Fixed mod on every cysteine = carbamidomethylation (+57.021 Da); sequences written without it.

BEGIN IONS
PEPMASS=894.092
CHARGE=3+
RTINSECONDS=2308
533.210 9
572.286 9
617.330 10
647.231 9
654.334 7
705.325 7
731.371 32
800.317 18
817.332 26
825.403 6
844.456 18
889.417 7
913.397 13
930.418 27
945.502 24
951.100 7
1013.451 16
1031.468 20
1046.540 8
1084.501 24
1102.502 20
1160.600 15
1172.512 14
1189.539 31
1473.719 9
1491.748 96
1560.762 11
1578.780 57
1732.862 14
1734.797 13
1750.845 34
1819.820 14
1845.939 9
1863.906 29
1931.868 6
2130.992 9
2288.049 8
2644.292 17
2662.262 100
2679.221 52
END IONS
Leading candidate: NTDNSDGIITASPSFNTTLNDQVQK - almost certain, 99%
PTMs: none
Chemical formula: C111H178N32O45
Intensity explained: 69%
Interpreted peaks:
- 617.33: y5
- 731.37: y6 +N
- 844.46: y7 +L
- 945.50: y8 +T
- 1046.54: y9 +T
- 1160.60: y10 +N
- 654.33: y11(2+) +F
- 1491.75: y13 +PS
- 1578.78: y14 +S
- 825.40: y15(2+) +A
- 1750.85: y16 +T
- 647.23: b6
- 817.33: b8 +GI
- 930.42: b9 +I
- 1031.47: b10 +T
- 1102.50: b11 +A
- 1189.54: b12 +S
- 572.29: y10-NH3(2+)
- 1473.72: y13-H2O
- 1560.76: y14-H2O
- 1732.86: y16-H2O
- 1845.94: y17-H2O
- 800.32: b8-NH3
- 913.40: b9-NH3
- 1013.45: b10-H2O
- 1084.50: b11-H2O
- 1172.51: b12-NH3
- 1819.82: b18-NH3

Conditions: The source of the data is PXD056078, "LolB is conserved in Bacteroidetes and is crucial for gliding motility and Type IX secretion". The sample material stems from Flavobacterium johnsoniae. enzyme=trypsin. Instrument used: timsTOF Pro.